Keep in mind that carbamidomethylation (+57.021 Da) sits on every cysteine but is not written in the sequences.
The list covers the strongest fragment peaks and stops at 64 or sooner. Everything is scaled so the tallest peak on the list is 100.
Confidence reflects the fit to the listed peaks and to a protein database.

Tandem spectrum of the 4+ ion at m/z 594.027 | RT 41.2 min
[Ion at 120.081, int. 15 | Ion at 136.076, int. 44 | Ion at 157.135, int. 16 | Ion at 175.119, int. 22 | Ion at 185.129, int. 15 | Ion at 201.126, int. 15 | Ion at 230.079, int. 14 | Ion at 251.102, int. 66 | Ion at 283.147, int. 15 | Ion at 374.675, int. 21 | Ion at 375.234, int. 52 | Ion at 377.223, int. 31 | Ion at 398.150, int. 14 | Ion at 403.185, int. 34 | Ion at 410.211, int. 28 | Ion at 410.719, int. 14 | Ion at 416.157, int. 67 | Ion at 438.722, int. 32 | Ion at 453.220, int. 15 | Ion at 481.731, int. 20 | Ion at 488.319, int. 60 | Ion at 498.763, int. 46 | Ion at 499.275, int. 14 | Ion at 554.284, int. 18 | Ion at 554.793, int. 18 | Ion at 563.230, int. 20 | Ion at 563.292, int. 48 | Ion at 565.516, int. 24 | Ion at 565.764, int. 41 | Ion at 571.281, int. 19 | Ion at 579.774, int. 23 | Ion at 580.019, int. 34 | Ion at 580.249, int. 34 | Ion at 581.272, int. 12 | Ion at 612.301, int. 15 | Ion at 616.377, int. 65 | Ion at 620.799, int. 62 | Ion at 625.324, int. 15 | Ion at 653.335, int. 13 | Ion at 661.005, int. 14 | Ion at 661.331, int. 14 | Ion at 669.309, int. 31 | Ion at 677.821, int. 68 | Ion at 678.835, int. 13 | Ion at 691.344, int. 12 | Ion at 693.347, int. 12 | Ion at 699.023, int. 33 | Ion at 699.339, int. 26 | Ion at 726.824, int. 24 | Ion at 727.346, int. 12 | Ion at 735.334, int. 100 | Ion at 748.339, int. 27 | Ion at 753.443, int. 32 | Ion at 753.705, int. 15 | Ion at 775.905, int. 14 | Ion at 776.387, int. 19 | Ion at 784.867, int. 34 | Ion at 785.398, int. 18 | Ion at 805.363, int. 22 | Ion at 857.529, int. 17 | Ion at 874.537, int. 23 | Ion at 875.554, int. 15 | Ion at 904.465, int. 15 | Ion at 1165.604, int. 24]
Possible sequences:
  DYHFK[+114.0429]VDNDENEHQLSLR | 99%
Chemical formula: C101H149N31O36; Theoretical neutral mass: 2372.0781 Da; Intensity explained: 59%; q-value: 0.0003; Species: Homo sapiens; Order not fixed by the main ion series: D1-H3, N11-E12, S16-L17
Assigned peaks:
[Ion at 120.081, int. 15 <imm. F> | Ion at 136.076, int. 44 <imm. Y> | Ion at 157.135, int. 16 <?> | Ion at 175.119, int. 22 <y1> | Ion at 185.129, int. 15 <?> | Ion at 201.126, int. 15 <internal-LS> | Ion at 230.079, int. 14 <internal-DN> | Ion at 251.102, int. 66 <a2> | Ion at 283.147, int. 15 <?> | Ion at 374.675, int. 21 <?> | Ion at 375.234, int. 52 <y3> | Ion at 377.223, int. 31 <y6 2+> | Ion at 398.150, int. 14 <b3-H2O> | Ion at 403.185, int. 34 <b5 2+> | Ion at 410.211, int. 28 <?> | Ion at 410.719, int. 14 <?> | Ion at 416.157, int. 67 <b3> | Ion at 438.722, int. 32 <?> | Ion at 453.220, int. 15 <?> | Ion at 481.731, int. 20 <?> | Ion at 488.319, int. 60 <y4> | Ion at 498.763, int. 46 <y8 2+> | Ion at 499.275, int. 14 <?> | Ion at 554.284, int. 18 <y9-H2O 2+> | Ion at 554.793, int. 18 <y9-H2O 2+ isotope> | Ion at 563.230, int. 20 <b4> | Ion at 563.292, int. 48 <y9 2+> | Ion at 565.516, int. 24 <?> | Ion at 565.764, int. 41 <?> | Ion at 571.281, int. 19 <internal-K[+114.0429]VDN> | Ion at 579.774, int. 23 <?> | Ion at 580.019, int. 34 <?> | Ion at 580.249, int. 34 <?> | Ion at 581.272, int. 12 <?> | Ion at 612.301, int. 15 <?> | Ion at 616.377, int. 65 <y5> | Ion at 620.799, int. 62 <y10 2+> | Ion at 625.324, int. 15 <?> | Ion at 653.335, int. 13 <?> | Ion at 661.005, int. 14 <?> | Ion at 661.331, int. 14 <?> | Ion at 669.309, int. 31 <y11-NH3 2+> | Ion at 677.821, int. 68 <y11 2+> | Ion at 678.835, int. 13 <?> | Ion at 691.344, int. 12 <?> | Ion at 693.347, int. 12 <?> | Ion at 699.023, int. 33 <?> | Ion at 699.339, int. 26 <?> | Ion at 726.824, int. 24 <y12-NH3 2+> | Ion at 727.346, int. 12 <?> | Ion at 735.334, int. 100 <y12 2+> | Ion at 748.339, int. 27 <?> | Ion at 753.443, int. 32 <y6> | Ion at 753.705, int. 15 <?> | Ion at 775.905, int. 14 <?> | Ion at 776.387, int. 19 <?> | Ion at 784.867, int. 34 <y13 2+> | Ion at 785.398, int. 18 <?> | Ion at 805.363, int. 22 <b5> | Ion at 857.529, int. 17 <?> | Ion at 874.537, int. 23 <?> | Ion at 875.554, int. 15 <?> | Ion at 904.465, int. 15 <?> | Ion at 1165.604, int. 24 <?>]

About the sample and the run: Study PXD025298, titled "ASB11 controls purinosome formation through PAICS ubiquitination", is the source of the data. The sample derives from Homo sapiens. Recorded for this sample: material: kidney cells; treatment: proteasome inhibitor MG132; dose: 1 mM; time: 16 hours; medium: SILAC DMEM with 10% dialyzed fetal bovine serum; extract: K-ε-GG ubiquitin remnant peptide enrichment; method: SILAC (heavy Arg10/Lys6 vs light), Orbitrap Elite; silac mix: ASB11 overexpression (heavy) vs empty vector (light). The proteins had been digested by trypsin. Fragmentation used: HCD.